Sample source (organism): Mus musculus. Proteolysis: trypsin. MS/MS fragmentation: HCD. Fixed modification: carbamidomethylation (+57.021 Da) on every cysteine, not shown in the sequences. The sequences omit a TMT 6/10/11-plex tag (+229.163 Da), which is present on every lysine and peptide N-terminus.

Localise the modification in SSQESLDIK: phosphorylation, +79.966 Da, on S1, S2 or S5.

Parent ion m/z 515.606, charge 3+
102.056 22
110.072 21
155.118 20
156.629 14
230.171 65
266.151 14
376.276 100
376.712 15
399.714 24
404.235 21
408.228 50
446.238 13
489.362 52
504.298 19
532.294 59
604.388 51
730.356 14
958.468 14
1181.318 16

The site is S5, and the peptide is written SSQES[Phospho]LDIK. Modification at S5 explains b2 at 404.235 and b3 at 532.294; modification at S2 does not. The evidence from b2 at 404.235 and b3 at 532.294 fits S5 and not S1.

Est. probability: 99%
Interpreted peaks: immonium E 102.06 | whole tag 230.17 | y1 376.28 | b2 404.24 | y2 489.36 | a3 504.30 | b3 532.29 | y3 604.39 | b5-H3PO4 730.36 | b7-H3PO4 958.47